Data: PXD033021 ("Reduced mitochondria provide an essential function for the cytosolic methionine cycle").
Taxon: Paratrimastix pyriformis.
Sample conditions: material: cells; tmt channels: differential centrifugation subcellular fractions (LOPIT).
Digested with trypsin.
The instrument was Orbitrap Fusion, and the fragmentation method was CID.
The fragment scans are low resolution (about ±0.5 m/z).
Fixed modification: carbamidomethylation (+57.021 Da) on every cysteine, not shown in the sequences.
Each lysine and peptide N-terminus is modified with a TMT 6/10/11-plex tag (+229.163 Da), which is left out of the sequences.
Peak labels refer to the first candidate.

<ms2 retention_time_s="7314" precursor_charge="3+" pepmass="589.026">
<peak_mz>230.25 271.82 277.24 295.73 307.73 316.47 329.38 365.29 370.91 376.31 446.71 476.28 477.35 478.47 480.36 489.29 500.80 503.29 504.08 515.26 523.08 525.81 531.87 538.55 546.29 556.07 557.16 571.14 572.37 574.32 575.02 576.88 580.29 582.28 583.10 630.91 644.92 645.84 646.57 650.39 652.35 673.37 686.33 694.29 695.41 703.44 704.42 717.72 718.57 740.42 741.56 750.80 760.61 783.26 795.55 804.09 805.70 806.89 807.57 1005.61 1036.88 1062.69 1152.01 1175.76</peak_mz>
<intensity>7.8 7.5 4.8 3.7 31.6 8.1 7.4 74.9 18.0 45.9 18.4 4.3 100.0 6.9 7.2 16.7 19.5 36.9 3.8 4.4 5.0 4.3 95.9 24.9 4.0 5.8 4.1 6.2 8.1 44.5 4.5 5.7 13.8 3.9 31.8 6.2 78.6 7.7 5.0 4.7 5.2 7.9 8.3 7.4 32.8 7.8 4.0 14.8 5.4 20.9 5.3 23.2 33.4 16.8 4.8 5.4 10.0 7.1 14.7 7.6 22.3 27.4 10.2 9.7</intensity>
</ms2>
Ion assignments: y1 +K at 376.31; y2 +T at 477.35; y4 +IL at 703.44; y5 +G at 760.61; y7 +YL at 1036.88; y8 +D at 1152.01; b3++ +RLD at 307.73; b4++ +D at 365.29; b5++ +Y at 446.71; b6 +L at 1005.61; b6++ at 503.29; b7 +G at 1062.69; b7++ at 531.87; b8 +I at 1175.76; b9++ +L at 644.92; b10++ +T at 695.41; y3-H2O at 572.37; precursor-H2O+++ at 583.10; y2 13C at 478.47; y4 13C at 704.42
Leading candidate: RLDDYLGILTK
How sure: firm, 99%
Close rivals: none
Mods: only the fixed ones | Molecular formula: C75[13C]8H139N17[15N]2O22 | Intensity explained: 62% | Source protein: Run domain Beclin-1 interacting and cysteine-rich containing protein (PAPYR_7236, A0ABQ8UDF6) | Location: 99-109 | Taxon: Paratrimastix pyriformis | Order not fixed by the main ion series: R1-D3